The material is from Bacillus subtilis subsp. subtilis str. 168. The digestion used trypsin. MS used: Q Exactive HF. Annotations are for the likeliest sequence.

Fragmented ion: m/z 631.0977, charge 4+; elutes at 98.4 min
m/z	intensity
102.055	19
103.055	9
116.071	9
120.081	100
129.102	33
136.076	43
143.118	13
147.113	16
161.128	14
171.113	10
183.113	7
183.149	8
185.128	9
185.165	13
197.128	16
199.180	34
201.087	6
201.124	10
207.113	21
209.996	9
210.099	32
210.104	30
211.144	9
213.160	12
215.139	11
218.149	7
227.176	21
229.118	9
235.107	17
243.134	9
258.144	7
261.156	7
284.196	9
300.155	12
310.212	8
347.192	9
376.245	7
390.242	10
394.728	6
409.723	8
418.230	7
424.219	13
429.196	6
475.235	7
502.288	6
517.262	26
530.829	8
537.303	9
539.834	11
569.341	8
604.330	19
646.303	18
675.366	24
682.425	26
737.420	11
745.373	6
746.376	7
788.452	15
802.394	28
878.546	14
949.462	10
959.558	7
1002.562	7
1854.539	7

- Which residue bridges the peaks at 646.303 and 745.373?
  The spacing comes out at 99.070. That corresponds to valine (V), residue mass 99.068.

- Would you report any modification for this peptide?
  No, nothing to report.

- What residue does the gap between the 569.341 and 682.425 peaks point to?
  Difference 113.084, in line with leucine or isoleucine (L/I) (residue mass 113.084).

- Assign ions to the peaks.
  147.113 y1 +K; 517.262 y5; 646.303 y6 +E; 745.373 y7 +V; 802.394 y8 +G; 949.462 y9 +F; 475.235 y9²⁺; 569.341 b5; 682.425 b6 +L; 390.242 b7²⁺ +P; 878.546 b8 +V; 539.834 b10²⁺ +IS; 129.102 y1-H2O; 530.829 b10-H2O²⁺; 300.155 internal-GEI; 310.212 internal-LPV; 102.055 imm(E); 120.081 imm(F)

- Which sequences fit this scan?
  LRGEILPVISLFSFFGVEPEGSK (0.99)